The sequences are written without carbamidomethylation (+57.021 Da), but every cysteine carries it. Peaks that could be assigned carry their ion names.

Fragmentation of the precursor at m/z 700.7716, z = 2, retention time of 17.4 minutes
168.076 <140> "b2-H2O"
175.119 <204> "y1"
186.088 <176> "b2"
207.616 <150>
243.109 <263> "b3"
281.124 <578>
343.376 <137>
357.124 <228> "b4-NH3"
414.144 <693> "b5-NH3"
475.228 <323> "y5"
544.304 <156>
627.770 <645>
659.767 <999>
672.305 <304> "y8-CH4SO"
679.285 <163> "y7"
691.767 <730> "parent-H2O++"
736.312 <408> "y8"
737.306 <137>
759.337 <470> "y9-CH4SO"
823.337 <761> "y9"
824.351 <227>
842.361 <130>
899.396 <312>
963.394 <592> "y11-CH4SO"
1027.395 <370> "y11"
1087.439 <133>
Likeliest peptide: QGGMGM[+15.9949]SGGM[+15.9949]GGADR (high)
Molecular formula: C50H85N19O22S3; Precursor mass error: +0.6 ppm; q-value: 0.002; Source protein: Uncharacterized protein (RvY_12593-1, A0A1D1VM12); Position in protein: 305-319; Species: Ramazzottius varieornatus; Observed mass: 1399.529 Da; Order not shown by the fragments: Q1-G2, G5-M6, G9-M10, G11-D14

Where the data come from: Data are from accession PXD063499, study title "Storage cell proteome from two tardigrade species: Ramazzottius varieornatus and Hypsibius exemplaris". Organisms in this study: Ramazzottius varieornatus and Hypsibius exemplaris. Sample details: material: storage cells; treatment: starved 48 h. Cleaved with trypsin. Measured on Orbitrap Exploris 480 (HCD).